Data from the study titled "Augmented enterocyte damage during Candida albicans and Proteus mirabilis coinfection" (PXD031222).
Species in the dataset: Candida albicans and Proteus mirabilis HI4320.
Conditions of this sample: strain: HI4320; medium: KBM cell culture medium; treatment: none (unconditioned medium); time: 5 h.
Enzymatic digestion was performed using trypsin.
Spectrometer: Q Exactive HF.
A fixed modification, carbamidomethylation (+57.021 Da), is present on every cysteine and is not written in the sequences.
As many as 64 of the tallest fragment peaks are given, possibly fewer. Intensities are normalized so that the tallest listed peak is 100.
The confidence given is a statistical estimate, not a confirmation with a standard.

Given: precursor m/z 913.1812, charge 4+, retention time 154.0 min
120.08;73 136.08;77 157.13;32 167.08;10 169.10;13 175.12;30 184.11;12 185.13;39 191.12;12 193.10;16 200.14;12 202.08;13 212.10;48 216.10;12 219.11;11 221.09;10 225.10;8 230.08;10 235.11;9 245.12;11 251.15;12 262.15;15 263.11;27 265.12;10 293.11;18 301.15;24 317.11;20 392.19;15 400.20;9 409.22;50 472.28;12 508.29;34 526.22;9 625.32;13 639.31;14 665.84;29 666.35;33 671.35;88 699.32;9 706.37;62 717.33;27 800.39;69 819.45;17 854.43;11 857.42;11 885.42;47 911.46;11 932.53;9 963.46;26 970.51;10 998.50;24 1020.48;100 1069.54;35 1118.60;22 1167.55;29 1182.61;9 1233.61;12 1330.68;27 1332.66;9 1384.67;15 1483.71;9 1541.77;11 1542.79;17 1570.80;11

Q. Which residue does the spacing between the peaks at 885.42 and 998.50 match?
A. The two peaks differ by 113.08; this matches leucine or isoleucine (L/I), residue mass 113.08.

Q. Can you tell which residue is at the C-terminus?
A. That is arginine (R).

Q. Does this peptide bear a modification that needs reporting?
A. None to report.

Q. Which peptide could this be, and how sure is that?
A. ENRPGYPAIAISDVSHISCVSNDFGYEYVFSR, 99%

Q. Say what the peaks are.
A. 175.12 y1; 262.15 y2; 409.22 y3; 508.29 y4; 671.35 y5; 800.39 y6; 963.46 y7; 1020.48 y8; 1167.55 y9; 400.20 b3; 717.33 b6; 885.42 b8; 998.50 b9; 1069.54 b10; 1384.67 b13; 1570.80 b15; 854.43 b16^2; 245.12 y2-17; 392.19 y3-17; 699.32 b6-18; 216.10 a2; 857.42 a8; 970.51 a9; 1542.79 a15; 157.13 int AI-28; 169.10 int PA; 185.13 int AI; 193.10 int GY-28; 202.08 int SN; 221.09 int GY; 225.10 int SH; 230.08 int ND; 235.11 int FS; 251.15 int HI; 265.12 int YE-28; 293.11 int YE; 301.15 int VSN; 317.11 int SND; 120.08 imm. F; 136.08 imm. Y

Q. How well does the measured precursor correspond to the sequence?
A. theoretical_mz=913.1809; error=+0.4 ppm.

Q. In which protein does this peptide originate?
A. Phosphoheptose isomerase (gmhA, B4EUT1, Proteus mirabilis), residues 72 to 103.

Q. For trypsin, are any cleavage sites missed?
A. Missed sites: 0.

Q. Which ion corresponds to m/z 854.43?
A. m/z 854.43 is assigned as b16^2, that is, the first 16 residues (ENRPGYPAIAISDVSH), charge 2+.